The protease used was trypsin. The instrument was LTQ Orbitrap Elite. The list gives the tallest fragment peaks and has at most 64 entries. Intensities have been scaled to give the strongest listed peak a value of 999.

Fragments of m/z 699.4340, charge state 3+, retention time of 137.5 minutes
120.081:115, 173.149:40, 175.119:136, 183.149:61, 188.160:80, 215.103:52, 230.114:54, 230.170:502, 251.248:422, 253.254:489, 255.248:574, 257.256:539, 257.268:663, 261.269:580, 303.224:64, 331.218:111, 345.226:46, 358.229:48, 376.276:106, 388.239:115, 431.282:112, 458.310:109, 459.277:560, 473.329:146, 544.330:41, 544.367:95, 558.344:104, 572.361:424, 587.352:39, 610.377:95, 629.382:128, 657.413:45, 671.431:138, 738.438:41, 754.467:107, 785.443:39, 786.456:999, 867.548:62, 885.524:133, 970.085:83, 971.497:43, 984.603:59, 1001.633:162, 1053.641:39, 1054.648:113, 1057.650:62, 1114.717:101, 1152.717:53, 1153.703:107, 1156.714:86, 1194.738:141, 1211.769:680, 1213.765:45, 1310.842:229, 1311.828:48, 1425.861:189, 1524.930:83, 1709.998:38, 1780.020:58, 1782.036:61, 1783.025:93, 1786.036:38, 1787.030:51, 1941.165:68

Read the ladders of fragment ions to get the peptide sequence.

Given a precursor m/z of 699.4340 and a charge of 3+, the neutral mass equals 2095.280 Da.

y ions read from the C-terminal end; the starting point is water plus a proton (19.018):
y1 175.119: +156.101 = R
y3 345.226: +170.107 = a gap, perhaps A + V, or G + L/I
y4 458.310: +113.084 = L/I
y5 587.352: +129.042 = E
y7 1001.633: +414.281 = a gap, perhaps G + K(+229.16)
y8 1114.717: +113.084 = L/I
y9 1211.769: +97.052 = P
y10 1310.842: +99.073 = V
y11 1425.861: +115.019 = D
y12 1524.930: +99.069 = V
From the final y ion to the whole peptide (MH+): 571.36 = a gap, perhaps R + W, after taking off the terminal +229.16

b ladder as read from the N-terminus, with a proton (1.007) as the base:
b1 331.218: +330.211 = T with the terminal +229.16
b2 388.239: +57.021 = G
b3 459.277: +71.038 = A
b4 572.361: +113.084 = L/I
b5 671.431: +99.070 = V
b6 786.456: +115.025 = D
b7 885.524: +99.068 = V

Together the steps give (tmt)-TGALVDVPL[414.281 Da]EL[170.107 Da]R, with each open stretch written as its mass. L stands for leucine or isoleucine, which have the same mass.

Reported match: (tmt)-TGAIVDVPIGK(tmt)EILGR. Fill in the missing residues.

The gap of 414.281 is GK(tmt), calculated 414.279.
The gap of 170.107 is LG, calculated 170.106.
Total: 2095.277 Da calculated, 2095.280 Da from the precursor.

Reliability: confident
Fragment annotation: 175.119 y_1; 345.226 y_3; 458.310 y_4; 587.352 y_5; 1001.633 y_7; 1114.717 y_8; 1211.769 y_9; 1310.842 y_10; 1425.861 y_11; 1524.930 y_12; 331.218 b_1; 388.239 b_2; 459.277 b_3; 572.361 b_4; 671.431 b_5; 786.456 b_6; 885.524 b_7; 984.603 y_7-NH3; 1194.738 y_9-NH3; 303.224 a_1; 431.282 a_3; 544.367 a_4; 215.103 internal VD; 544.330 internal GK(tmt)E; 657.413 internal IGK(tmt)E; 754.467 internal PIGK(tmt)E; 867.548 internal PIGK(tmt)EI; 230.170 cleaved tag